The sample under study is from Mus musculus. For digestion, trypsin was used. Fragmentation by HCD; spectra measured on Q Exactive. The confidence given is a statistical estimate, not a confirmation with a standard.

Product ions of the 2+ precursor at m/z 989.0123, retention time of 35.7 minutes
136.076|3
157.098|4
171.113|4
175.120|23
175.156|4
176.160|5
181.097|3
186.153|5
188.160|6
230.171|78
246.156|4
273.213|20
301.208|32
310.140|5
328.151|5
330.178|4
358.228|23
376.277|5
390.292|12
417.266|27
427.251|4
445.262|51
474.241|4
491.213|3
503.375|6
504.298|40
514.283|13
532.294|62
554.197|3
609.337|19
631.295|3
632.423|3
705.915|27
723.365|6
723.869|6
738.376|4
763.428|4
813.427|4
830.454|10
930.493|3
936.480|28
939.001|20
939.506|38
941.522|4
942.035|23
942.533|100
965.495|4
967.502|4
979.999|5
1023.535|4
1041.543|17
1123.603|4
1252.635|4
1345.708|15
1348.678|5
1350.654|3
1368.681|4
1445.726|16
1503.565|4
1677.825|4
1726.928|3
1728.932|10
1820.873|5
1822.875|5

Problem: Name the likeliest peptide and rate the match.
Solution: (+229.16)-AGSSPPSK(+100.02)PTEYVTAR
ID confidence: highly likely, 90%
Competing matches: none

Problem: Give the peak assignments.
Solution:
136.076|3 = imm(Y)
157.098|4 = unknown
171.113|4 = unknown
175.120|23 = y1
175.156|4 = unknown
176.160|5 = unknown
181.097|3 = unknown
186.153|5 = unknown
188.160|6 = unknown
230.171|78 = cleaved tag
246.156|4 = y2
273.213|20 = a1
301.208|32 = b1
310.140|5 = PTE-H2O internal
328.151|5 = PTE internal
330.178|4 = y3-NH3
358.228|23 = b2
376.277|5 = unknown
390.292|12 = unknown
417.266|27 = a3
427.251|4 = b3-H2O
445.262|51 = b3
474.241|4 = unknown
491.213|3 = PTEY internal
503.375|6 = unknown
504.298|40 = a4
514.283|13 = b4-H2O
532.294|62 = b4
554.197|3 = unknown
609.337|19 = y5
631.295|3 = unknown
632.423|3 = unknown
705.915|27 = unknown
723.365|6 = y12^2
723.869|6 = y12^2+i
738.376|4 = y6
763.428|4 = unknown
813.427|4 = b7
830.454|10 = unknown
930.493|3 = unknown
936.480|28 = y8
939.001|20 = unknown
939.506|38 = unknown
941.522|4 = unknown
942.035|23 = unknown
942.533|100 = unknown
965.495|4 = unknown
967.502|4 = unknown
979.999|5 = precursor-H2O^2
1023.535|4 = b8-H2O
1041.543|17 = b8
1123.603|4 = unknown
1252.635|4 = unknown
1345.708|15 = unknown
1348.678|5 = y11
1350.654|3 = unknown
1368.681|4 = b11
1445.726|16 = y12
1503.565|4 = unknown
1677.825|4 = unknown
1726.928|3 = unknown
1728.932|10 = unknown
1820.873|5 = unknown
1822.875|5 = unknown

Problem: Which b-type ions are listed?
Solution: b1, b2, b3, b4, b7, b8 and b11.